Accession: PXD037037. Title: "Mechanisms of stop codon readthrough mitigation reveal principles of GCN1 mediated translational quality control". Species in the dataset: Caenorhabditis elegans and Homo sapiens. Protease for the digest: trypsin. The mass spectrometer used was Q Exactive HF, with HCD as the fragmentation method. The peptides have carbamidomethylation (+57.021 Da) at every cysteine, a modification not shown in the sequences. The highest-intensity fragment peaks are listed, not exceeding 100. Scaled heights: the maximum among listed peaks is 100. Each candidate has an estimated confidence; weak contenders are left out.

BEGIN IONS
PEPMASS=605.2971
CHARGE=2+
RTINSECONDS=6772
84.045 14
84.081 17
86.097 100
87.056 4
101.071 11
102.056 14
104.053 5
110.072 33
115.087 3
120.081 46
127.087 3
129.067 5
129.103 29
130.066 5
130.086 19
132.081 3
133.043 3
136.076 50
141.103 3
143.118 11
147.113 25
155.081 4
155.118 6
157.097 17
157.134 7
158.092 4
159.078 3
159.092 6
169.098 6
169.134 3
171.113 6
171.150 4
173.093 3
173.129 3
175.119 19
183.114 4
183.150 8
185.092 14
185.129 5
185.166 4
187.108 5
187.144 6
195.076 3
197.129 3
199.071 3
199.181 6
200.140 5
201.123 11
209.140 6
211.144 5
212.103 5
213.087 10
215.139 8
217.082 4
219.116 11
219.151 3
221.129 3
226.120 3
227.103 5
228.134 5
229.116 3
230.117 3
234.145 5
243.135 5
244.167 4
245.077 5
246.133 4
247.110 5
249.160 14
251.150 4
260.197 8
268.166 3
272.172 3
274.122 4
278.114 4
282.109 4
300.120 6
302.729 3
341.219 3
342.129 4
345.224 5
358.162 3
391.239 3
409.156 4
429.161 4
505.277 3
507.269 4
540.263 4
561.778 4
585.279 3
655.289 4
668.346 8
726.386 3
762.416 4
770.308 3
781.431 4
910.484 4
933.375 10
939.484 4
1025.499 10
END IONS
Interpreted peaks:
86.10,immonium L/I
136.08,immonium Y
129.10,y1-H2O
147.11,y1
130.09,y1-NH3
84.08,immonium K-NH3
157.10,a2
185.09,b2
102.06,immonium E
84.05,immonium E-H2O
1025.50,y8
933.38,b8-NH3
260.20,y2
668.35,y5
300.12,b3
104.05,immonium M
87.06,immonium N
429.16,b4
910.48,y7
282.11,b3-H2O
342.13,int(PDE)
781.43,y6
561.78,y9²⁺
409.16,int(YNM)
391.24,y3
505.28,y4
358.16,int(DEI)
Possible peptides:
1. SPDEIYNMLK | very high, 99%
Modifications: none | Error: +4.1 ppm | Matched intensity: 47% | Bonds covered: 9 of 9 | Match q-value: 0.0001 | Organism: Caenorhabditis elegans | Observed mass: 1208.580 Da